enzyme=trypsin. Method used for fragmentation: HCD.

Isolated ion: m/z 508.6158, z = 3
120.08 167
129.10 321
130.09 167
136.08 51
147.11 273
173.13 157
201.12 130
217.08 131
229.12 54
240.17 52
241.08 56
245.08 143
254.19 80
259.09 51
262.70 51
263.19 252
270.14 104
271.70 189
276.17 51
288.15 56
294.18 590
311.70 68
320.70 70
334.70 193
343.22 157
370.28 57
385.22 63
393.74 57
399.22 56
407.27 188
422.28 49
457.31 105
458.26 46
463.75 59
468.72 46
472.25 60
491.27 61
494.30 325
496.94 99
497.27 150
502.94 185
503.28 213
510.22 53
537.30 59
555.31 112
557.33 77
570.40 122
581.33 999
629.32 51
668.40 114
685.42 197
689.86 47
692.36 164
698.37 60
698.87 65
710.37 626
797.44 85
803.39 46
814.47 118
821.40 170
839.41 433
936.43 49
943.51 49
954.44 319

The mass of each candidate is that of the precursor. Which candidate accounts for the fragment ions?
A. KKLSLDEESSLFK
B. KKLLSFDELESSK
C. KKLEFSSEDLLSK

Candidate A, KKLSLDEESSLFK. Matches (b and y ions) = 18 for A, 6 for B and 4 for C.

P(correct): 99%
Matched peaks: imm. F = 120.08, b2++ = 129.10, y1-NH3 = 130.09, y1 = 147.11, internal LS-CO = 173.13, internal LS = 201.12, internal ES = 217.08, internal LD = 229.12, b2-NH3 = 240.17, internal EE-H2O = 241.08, internal DE = 245.08, internal EE = 259.09, internal SSL-H2O = 270.14, y2-H2O = 276.17, internal SSL = 288.15, y2 = 294.18, b6-NH3++ = 334.70, b6++ = 343.22, b3 = 370.28, b7-NH3++ = 399.22, y3 = 407.27, b4 = 457.31, b8-NH3++ = 463.75, y8-H2O++ = 468.72, b8++ = 472.25, y4 = 494.30, precursor-NH3+++ = 502.94, precursor-NH3+++ iso1 = 503.28, b5 = 570.40, y5 = 581.33, b6-NH3 = 668.40, b6 = 685.42, y12-NH3++ = 689.86, y6-H2O = 692.36, y12++ = 698.37, y12++ iso1 = 698.87, y6 = 710.37, b7-NH3 = 797.44, b7 = 814.47, y7-H2O = 821.40, y7 = 839.41, y8-H2O = 936.43, b8 = 943.51, y8 = 954.44